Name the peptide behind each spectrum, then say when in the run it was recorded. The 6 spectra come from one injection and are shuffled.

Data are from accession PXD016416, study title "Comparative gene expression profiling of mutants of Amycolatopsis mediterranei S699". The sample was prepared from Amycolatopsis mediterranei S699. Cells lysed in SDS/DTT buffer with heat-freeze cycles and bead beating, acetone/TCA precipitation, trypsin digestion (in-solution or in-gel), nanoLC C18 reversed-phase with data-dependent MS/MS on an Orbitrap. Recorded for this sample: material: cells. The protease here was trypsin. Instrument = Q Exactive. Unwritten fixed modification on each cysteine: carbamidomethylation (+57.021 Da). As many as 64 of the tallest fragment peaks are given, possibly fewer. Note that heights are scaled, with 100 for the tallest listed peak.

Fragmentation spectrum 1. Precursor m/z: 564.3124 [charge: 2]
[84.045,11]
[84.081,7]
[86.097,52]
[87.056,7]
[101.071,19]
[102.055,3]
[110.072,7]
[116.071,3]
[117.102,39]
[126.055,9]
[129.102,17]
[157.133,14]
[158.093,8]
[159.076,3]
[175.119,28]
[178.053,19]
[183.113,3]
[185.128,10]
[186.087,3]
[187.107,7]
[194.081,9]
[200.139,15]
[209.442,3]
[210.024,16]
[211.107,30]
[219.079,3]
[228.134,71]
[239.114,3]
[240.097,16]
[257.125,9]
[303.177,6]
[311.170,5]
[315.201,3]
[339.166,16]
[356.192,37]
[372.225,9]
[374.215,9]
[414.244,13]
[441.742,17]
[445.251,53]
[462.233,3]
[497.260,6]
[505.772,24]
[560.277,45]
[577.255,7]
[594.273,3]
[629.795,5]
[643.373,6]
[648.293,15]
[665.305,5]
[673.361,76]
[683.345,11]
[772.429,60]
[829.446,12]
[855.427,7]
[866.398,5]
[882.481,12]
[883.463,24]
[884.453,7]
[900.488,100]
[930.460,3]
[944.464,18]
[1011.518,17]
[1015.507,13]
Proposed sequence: VQQVLDAAQR
Est. probability: 99%
Annotated peaks: {"900.488": "y8", "673.361": "y6", "228.134": "b2", "772.429": "y7", "445.251": "y4", "86.097": "L/I immonium", "560.277": "y5", "356.192": "b3", "211.107": "b2-NH3", "175.119": "y1", "883.463": "y8-NH3", "505.772": "y9-H2O++", "101.071": "Q immonium", "441.742": "y8-H2O++", "1011.518": "y9-NH3", "339.166": "b3-NH3", "200.139": "a2", "882.481": "y8-H2O", "84.045": "Q-NH3 immonium", "374.215": "y3", "257.125": "internal QQ", "158.093": "y1-NH3", "303.177": "y2"}
RT (min): 34.3

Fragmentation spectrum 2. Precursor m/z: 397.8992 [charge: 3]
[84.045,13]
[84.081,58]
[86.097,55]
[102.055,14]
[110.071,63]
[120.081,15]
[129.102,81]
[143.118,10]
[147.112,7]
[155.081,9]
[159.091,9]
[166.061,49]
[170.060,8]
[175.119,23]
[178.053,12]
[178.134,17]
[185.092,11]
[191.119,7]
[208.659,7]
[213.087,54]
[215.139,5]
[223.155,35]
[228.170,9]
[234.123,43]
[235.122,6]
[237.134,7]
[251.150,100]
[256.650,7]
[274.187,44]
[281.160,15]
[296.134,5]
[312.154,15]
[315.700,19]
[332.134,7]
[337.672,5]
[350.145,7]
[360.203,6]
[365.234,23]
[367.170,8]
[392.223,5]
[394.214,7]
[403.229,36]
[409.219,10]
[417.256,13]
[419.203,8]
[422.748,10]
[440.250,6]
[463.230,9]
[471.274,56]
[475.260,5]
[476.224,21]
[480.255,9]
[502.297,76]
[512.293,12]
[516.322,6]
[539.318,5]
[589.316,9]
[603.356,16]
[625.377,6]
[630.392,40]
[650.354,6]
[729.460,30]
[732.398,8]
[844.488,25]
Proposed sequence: LHPDVKVEVR
Est. probability: 99%
Annotated peaks: {"251.150": "b2", "502.297": "y4", "110.071": "H immonium", "84.081": "K-NH3 immonium", "471.274": "y8++", "86.097": "L/I immonium", "213.087": "internal PD", "274.187": "y2", "630.392": "y5", "403.229": "y3", "223.155": "a2", "729.460": "y6", "844.488": "y7", "175.119": "y1", "365.234": "y6++", "315.700": "y5++", "312.154": "internal PDV", "102.055": "E immonium", "84.045": "E-H2O immonium", "185.092": "internal PD-CO", "422.748": "y7++", "463.230": "b4", "228.170": "internal VK", "350.145": "internal HPD", "360.203": "y9+++", "440.250": "internal PDVK", "392.223": "precursor-NH3+++", "539.318": "internal PDVKV"}
RT (min): 38.1

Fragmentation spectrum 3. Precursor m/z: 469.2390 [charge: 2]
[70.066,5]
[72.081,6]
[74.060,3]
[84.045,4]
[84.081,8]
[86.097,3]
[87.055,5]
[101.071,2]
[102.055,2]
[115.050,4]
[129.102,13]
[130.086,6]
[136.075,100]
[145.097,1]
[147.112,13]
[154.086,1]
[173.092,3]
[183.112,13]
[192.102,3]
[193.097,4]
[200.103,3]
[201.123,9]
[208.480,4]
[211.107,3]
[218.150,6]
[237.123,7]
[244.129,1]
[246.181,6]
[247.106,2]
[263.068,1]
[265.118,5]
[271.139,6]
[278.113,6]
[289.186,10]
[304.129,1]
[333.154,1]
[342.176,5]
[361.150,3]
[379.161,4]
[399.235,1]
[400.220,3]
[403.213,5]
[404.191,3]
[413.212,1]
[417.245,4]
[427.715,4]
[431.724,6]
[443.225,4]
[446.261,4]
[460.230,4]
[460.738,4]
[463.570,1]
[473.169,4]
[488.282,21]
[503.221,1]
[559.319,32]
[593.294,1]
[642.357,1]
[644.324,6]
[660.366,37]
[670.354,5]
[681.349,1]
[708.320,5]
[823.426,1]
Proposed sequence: GGYTAAQAAK
Est. probability: 99%
Annotated peaks: {"136.075": "Y immonium", "660.366": "y7", "559.319": "y6", "488.282": "y5", "147.112": "y1", "129.102": "y1-H2O", "289.186": "y3", "201.123": "y2-NH3", "84.081": "K-NH3 immonium", "237.123": "internal YT-CO", "278.113": "b3", "271.139": "internal AAQ", "130.086": "y1-NH3", "218.150": "y2", "431.724": "y9-H2O++", "403.213": "y8-H2O++", "342.176": "internal AAQA", "265.118": "internal YT", "87.055": "a2", "417.245": "y4", "115.050": "b2", "460.230": "precursor-H2O++", "379.161": "b4", "84.045": "Q-NH3 immonium", "400.220": "y4-NH3", "74.060": "T immonium", "361.150": "b4-H2O", "173.092": "internal TA", "200.103": "internal AQ", "247.106": "internal YT-H2O", "101.071": "Q immonium", "503.221": "b6-H2O", "145.097": "internal TA-CO", "823.426": "y8", "642.357": "y7-H2O", "399.235": "y4-H2O", "244.129": "internal TAA"}
RT (min): 26.9

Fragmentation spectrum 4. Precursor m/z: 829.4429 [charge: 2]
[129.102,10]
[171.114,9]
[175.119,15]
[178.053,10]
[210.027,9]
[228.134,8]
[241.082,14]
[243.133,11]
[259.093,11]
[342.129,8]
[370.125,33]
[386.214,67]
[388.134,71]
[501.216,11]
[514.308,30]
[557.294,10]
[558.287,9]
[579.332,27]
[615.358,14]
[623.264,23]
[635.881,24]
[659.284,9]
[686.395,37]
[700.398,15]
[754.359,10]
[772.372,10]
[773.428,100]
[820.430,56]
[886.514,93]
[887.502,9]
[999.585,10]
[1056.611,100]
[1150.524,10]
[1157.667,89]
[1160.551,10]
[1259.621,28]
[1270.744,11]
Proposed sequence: EEELTGLLSATKPNR
Est. probability: 99%
Annotated peaks: {"1056.611": "y10", "773.428": "y7", "886.514": "y8", "1157.667": "y11", "388.134": "b3", "386.214": "y3", "820.430": "precursor-H2O++", "686.395": "y6", "370.125": "b3-H2O", "514.308": "y4", "579.332": "y11++", "635.881": "y12++", "175.119": "y1", "700.398": "y13++", "241.082": "b2-H2O", "615.358": "y5", "243.133": "internal EL", "259.093": "b2", "1270.744": "y12", "501.216": "b4", "772.372": "b7", "754.359": "b7-H2O", "999.585": "y9", "659.284": "b6", "171.114": "internal GL"}
RT (min): 40.6

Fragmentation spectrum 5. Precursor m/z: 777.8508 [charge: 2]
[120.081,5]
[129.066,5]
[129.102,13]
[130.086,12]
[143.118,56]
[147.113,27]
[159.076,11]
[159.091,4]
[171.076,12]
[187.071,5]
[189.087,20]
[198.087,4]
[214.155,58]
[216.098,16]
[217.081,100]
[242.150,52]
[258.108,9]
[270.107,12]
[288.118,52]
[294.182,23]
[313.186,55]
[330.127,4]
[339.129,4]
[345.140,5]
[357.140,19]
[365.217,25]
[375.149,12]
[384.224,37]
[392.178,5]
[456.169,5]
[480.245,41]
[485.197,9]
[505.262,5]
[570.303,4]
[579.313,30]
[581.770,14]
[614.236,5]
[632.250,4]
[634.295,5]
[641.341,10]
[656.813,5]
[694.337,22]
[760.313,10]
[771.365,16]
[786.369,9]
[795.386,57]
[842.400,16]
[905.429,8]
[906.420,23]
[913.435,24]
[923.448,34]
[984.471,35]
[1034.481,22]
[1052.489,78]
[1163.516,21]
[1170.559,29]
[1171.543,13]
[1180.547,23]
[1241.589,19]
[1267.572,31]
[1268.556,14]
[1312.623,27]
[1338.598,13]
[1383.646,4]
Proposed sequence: TDASQEQTDVDAFK
Est. probability: 99%
Annotated peaks: {"217.081": "b2", "1052.489": "y9", "795.386": "y7", "288.118": "b3", "480.245": "y4", "923.448": "y8", "1267.572": "y11", "579.313": "y5", "147.113": "y1", "365.217": "y3", "1180.547": "y10", "294.182": "y2", "906.420": "y8-NH3", "1034.481": "y9-H2O", "694.337": "y6", "1163.516": "y10-NH3", "189.087": "a2", "357.140": "b4-H2O", "216.098": "internal SQ", "581.770": "y10-H2O++", "1338.598": "y12", "129.102": "y1-H2O", "270.107": "b3-H2O", "375.149": "b4", "130.086": "y1-NH3", "159.076": "internal AS", "760.313": "b7", "258.108": "internal QE", "485.197": "b5-H2O", "905.429": "y8-H2O", "634.295": "y11++", "614.236": "b6-H2O", "345.140": "internal SQE", "187.071": "internal DA", "120.081": "F immonium", "632.250": "b6", "330.127": "internal DVD", "198.087": "internal SQ-H2O"}
RT (min): 33.4

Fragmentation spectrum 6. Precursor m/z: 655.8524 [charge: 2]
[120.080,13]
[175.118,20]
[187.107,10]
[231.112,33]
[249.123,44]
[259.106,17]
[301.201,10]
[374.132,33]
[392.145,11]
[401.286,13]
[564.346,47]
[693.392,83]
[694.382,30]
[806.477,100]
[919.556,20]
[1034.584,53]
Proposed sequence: EFDLLEYLLR
Est. probability: 99%
Annotated peaks: {"806.477": "y6", "693.392": "y5", "1034.584": "y8", "564.346": "y4", "249.123": "a2", "374.132": "b3-H2O", "175.118": "y1", "919.556": "y7", "259.106": "b2-H2O", "120.080": "F immonium", "401.286": "y3", "392.145": "b3"}
RT (min): 60.0